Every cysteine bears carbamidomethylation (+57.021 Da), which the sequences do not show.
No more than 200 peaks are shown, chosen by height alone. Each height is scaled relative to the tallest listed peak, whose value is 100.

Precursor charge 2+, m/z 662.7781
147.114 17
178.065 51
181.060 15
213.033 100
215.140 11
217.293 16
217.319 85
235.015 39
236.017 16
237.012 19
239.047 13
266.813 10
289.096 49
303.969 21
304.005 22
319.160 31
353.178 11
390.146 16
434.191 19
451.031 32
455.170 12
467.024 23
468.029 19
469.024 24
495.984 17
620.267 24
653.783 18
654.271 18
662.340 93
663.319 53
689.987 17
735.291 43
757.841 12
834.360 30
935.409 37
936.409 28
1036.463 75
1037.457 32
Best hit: CQTTVDWDGDK - confident
Calculated mass: 1323.5401 Da; Precursor mass error: +1.1 ppm; Matched intensity: 35%; Backbone bonds with an ion: 8 of 10; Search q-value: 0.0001; Source protein: Retinol-binding protein 5 (rbp5, A0A8M1PFE1); Position in protein: 86-96
Identified fragments:
ion	m/z
y1+	147.114
b2+	289.096
y3+	319.160
b3+	390.146
y4+	434.191
y5+	620.267
parent-H2O++	653.783
parent-NH3++	654.271
y6+	735.291
y7+	834.360
y8+	935.409
y8+ isotope	936.409
y9+	1036.463

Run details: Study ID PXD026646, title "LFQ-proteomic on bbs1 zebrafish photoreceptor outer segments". Sample species: Danio rerio. enzyme=trypsin. The spectra come from Q Exactive HF, and fragmentation was by HCD.